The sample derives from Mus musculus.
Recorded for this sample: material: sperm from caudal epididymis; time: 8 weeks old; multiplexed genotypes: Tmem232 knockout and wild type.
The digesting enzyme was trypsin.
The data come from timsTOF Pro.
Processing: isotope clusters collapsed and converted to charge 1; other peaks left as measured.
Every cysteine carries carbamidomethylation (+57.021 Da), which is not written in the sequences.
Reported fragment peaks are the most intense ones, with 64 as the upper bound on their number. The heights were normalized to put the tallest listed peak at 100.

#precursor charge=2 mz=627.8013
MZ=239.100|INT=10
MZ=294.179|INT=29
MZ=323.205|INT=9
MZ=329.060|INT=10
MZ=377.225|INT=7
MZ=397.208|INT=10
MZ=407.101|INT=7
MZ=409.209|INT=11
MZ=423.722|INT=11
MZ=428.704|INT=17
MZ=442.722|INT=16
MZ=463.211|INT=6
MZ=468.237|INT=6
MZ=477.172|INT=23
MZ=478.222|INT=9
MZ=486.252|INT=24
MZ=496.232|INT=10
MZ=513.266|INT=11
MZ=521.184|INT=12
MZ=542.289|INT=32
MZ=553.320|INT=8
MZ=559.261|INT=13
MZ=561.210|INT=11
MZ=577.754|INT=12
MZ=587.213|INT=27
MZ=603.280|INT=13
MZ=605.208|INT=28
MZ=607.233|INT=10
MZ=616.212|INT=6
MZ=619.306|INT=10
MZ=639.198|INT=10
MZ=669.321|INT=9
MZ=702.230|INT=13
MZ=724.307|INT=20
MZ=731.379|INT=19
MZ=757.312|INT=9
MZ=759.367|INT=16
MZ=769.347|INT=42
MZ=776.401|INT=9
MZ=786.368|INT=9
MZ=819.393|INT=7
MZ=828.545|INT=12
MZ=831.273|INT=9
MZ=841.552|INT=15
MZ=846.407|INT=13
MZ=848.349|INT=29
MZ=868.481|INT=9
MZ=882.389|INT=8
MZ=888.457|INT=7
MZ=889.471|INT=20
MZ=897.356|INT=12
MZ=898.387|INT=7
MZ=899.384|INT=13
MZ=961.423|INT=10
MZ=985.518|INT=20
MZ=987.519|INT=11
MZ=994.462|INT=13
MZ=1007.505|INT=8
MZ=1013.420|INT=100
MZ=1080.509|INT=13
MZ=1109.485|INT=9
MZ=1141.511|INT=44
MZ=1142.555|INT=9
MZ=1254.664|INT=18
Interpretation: LKDECLSDFK, high
PTMs: only the fixed ones | Calculated mass: 1253.5962 Da | Precursor mass error: -6.5 ppm | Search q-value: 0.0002 | From protein: Dynein regulatory complex subunit 7 (Drc7, Q6V3W6) | Protein positions: 774-783 | Neutral mass: 1253.588 Da
Peak identities:
| m/z | ion |
|---|---|
| 294.179 | y2 |
| 409.209 | y3 |
| 468.237 | b4-H2O |
| 478.222 | y4-H2O |
| 486.252 | b4 |
| 496.232 | y4 |
| 759.367 | b6 |
| 769.347 | y6 |
| 846.407 | b7 |
| 898.387 | y7 |
| 961.423 | b8 |
| 1013.420 | y8 |
| 1141.511 | y9 |